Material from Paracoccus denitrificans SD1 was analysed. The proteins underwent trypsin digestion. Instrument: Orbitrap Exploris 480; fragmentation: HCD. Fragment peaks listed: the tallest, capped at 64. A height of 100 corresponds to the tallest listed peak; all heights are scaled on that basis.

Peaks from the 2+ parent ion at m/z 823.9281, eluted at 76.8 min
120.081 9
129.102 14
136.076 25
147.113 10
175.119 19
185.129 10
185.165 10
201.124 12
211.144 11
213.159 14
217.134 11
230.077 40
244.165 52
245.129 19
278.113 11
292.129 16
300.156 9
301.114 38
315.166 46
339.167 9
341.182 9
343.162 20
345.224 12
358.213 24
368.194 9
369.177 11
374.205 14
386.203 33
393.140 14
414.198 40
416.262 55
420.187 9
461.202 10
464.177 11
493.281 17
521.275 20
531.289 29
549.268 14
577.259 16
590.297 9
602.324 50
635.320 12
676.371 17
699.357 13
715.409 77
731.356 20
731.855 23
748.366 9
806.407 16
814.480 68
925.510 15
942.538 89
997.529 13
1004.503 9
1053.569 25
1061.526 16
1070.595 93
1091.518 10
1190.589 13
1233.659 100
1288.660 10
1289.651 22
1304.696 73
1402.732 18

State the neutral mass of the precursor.
1645.842 Da, found by subtracting 1.00728 from the m/z and multiplying the difference by 2.

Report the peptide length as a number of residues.
Peptide length = 16 residues.

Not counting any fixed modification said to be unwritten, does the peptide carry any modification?
None to report.

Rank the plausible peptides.
GGDIAYQQVLADAGLR
Probability: 0.99

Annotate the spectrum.
Imm-Y at 136.076 | y1 at 175.119 | int(IA) at 185.129 | int(VL-CO) at 185.165 | int(VL) at 213.159 | b3 at 230.077 | int(YQ) at 292.129 | int(DIA) at 300.156 | a4 at 315.166 | b4 at 343.162 | y3 at 345.224 | a5 at 386.203 | b5 at 414.198 | y4 at 416.262 | int(YQQ) at 420.187 | y5 at 531.289 | a6 at 549.268 | b6 at 577.259 | y6 at 602.324 | y7 at 715.409 | y8 at 814.480 | y9-NH3 at 925.510 | y9 at 942.538 | y10-NH3 at 1053.569 | y10 at 1070.595 | y11 at 1233.659 | y12 at 1304.696

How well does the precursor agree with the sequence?
The calculated m/z comes out at 823.9285, for an error of -0.4 ppm.